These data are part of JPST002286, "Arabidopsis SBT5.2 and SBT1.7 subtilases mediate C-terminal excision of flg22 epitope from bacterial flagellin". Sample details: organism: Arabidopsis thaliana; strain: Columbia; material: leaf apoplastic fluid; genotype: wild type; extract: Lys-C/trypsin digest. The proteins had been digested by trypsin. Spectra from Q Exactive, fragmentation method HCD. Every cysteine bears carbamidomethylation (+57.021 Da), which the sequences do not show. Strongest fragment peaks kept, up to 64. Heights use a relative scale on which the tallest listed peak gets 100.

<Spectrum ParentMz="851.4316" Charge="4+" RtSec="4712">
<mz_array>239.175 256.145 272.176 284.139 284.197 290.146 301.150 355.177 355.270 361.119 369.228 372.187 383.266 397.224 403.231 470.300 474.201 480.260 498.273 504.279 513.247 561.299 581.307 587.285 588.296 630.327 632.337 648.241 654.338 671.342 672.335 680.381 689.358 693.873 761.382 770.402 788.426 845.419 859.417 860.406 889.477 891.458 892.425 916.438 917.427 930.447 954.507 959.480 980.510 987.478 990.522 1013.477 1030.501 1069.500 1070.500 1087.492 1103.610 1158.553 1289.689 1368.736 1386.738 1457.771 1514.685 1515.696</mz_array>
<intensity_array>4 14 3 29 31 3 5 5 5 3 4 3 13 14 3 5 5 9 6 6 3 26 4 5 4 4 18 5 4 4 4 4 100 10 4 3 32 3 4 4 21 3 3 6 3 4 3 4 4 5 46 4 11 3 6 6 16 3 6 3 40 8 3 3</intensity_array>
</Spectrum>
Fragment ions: y2 +DR 290.146 | y3 +L 403.231 | y4 +T 504.279 | y5 +G 561.299 | y6 +A 632.337 | y7 +G 689.358 | y8 +V 788.426 | y9 +T 889.477 | y10 +T 990.522 | y11 +I 1103.610 | y12 +W 1289.689 | y13 +P 1386.738 | y13 2+ 693.873 | y14 +A 1457.771 | b3 +GIL 284.197 | b4 +V 383.266 | b5 +S 470.300 | b6 +C 630.327 | b9 +SAG 845.419 | b11 +NA 1030.501 | y7-H2O 671.342 | y7-NH3 672.335 | y13-H2O 1368.736 | b11-NH3 1013.477 | b12-NH3 1070.500 | b17-H2O 1514.685 | a4 355.270 | int. PW-CO 256.145 | int. PW 284.139 | int. SNV 301.150 | int. APW 355.177 | int. SNVA 372.187 | int. PWI 397.224 | int. PWIT 498.273 | b17-H2O M+1 1515.696
Potential peptides:
1) GILVSCSAGNAGPSSSSLSNVAPWITTVGAGTLDR, confident, 99%
Modified residues: only the fixed ones; Theoretical neutral mass: 3401.6885 Da; Explained intensity: 81%; Bonds covered: 19 of 34; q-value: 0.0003; Order not shown by the fragments: G1-L3, S7-G9, N10-A11, G12-V21, D34-R35